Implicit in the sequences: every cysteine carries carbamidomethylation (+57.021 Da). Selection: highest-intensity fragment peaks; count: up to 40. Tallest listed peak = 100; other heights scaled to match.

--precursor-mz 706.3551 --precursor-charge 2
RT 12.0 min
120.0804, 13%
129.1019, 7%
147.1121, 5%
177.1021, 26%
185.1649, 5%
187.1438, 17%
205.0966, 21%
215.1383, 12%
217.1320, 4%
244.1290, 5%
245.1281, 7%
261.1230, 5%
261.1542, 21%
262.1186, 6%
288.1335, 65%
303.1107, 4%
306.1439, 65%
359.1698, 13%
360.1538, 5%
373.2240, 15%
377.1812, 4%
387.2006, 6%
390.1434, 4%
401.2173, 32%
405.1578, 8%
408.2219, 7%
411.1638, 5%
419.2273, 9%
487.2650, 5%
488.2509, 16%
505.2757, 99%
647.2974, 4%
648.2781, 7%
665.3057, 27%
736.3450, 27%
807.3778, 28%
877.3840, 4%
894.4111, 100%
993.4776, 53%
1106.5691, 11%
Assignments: y(1) (147.1121) | y(2) (261.1542) | y(3) (408.2219) | y(4) (505.2757) | y(5) (665.3057) | y(6) (736.3450) | y(7) (807.3778) | y(8) (894.4111) | y(9) (993.4776) | y(10) (1106.5691) | b(2) (205.0966) | b(3) (306.1439) | b(4) (419.2273) | y(1)-H2O (129.1019) | y(2)-NH3 (244.1290) | y(4)-H2O (487.2650) | y(4)-NH3 (488.2509) | y(5)-NH3 (648.2781) | y(8)-NH3 (877.3840) | b(3)-H2O (288.1335) | b(4)-H2O (401.2173) | a(2) (177.1021) | internal TL-CO (187.1438) | internal TL (215.1383) | internal PF-CO (217.1320) | internal PF (245.1281) | internal FN (262.1186) | internal AAC (303.1107) | internal PFN (359.1698) | internal SAAC (390.1434) | internal CPF (405.1578) | imm F (120.0804)
Best hit: GFTLVSAACPFNK - 99%
PTMs: only the fixed ones
Error: -0.7 ppm
Cleavages seen: 11 of 12

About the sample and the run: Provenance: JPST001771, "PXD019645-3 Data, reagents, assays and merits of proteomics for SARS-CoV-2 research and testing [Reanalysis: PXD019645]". Recorded for this sample: material: cells. Digestion was done with trypsin. Instrument used: Orbitrap Fusion Lumos.